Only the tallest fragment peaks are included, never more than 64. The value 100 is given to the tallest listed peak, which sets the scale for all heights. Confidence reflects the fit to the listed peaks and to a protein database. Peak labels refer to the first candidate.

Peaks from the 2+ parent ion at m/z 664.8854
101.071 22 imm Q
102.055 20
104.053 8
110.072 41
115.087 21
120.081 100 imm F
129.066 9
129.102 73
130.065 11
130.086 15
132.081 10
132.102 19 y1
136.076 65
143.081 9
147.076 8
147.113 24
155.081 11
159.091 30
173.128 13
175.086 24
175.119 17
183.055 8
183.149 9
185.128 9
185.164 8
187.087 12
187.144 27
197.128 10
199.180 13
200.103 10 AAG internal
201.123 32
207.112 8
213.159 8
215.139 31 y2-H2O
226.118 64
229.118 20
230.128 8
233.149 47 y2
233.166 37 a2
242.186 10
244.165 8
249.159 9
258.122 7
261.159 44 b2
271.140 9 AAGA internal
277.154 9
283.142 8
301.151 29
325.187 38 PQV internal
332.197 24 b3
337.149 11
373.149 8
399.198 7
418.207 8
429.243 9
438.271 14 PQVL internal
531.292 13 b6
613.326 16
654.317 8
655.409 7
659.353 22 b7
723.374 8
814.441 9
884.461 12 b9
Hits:
- LFAAGAQPQVLTL (prob. 0.99)
Chemical formula: C62H101N15O17
Bond coverage: 7 of 12
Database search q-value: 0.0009
Cleavage: one end was not made by the enzyme
Order taken from the database: L1-F2, A4-A6, P8-Q9, V10-L11

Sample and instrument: Sample source (organism): Drosophila melanogaster. Digestion was done with trypsin. MS2 spectra: HCD, acquired on Q Exactive.